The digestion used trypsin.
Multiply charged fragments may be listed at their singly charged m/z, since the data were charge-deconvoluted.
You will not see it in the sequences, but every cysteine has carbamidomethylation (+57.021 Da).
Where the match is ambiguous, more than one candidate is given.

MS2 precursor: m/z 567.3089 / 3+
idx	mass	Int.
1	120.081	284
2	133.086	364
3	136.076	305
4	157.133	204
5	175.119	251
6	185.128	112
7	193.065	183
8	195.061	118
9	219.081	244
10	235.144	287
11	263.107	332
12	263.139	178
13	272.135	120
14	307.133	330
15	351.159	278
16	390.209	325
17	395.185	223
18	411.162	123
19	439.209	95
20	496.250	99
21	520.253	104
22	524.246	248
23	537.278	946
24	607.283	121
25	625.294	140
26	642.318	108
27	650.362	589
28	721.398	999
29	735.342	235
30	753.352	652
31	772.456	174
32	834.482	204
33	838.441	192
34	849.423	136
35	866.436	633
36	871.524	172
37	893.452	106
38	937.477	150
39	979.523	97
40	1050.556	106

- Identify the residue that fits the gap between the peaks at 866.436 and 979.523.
  The gap comes to 113.087. The residue that fits is leucine or isoleucine (L/I), residue mass 113.084.

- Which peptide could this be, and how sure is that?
  ASDHLTQLLAIFTNR
Posterior probability: 0.99
Other candidates: none in contention

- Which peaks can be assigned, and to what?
  y6	721.40
y4	537.28
b7	753.35
b8	866.44
y5	650.36
y3	390.21
imm(F)	120.08
y1	175.12
b5	524.25
b7-H2O	735.34
LA-CO internal	157.13
y7	834.48
a8	838.44
b6	625.29
b4	411.16
b6-H2O	607.28
y2-NH3	272.14
LA internal	185.13
b10	1050.56
y4-NH3	520.25
a5	496.25
b9	979.52

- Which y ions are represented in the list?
  y1, y3, y4, y5, y6 and y7.

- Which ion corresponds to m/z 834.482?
  At m/z 834.482 the ion is y7, which denotes the last 7 residues (LAIFTNR), charge 1+.

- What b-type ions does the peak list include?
  b4, b5, b6, b7, b8, b9 and b10.

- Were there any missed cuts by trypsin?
  None.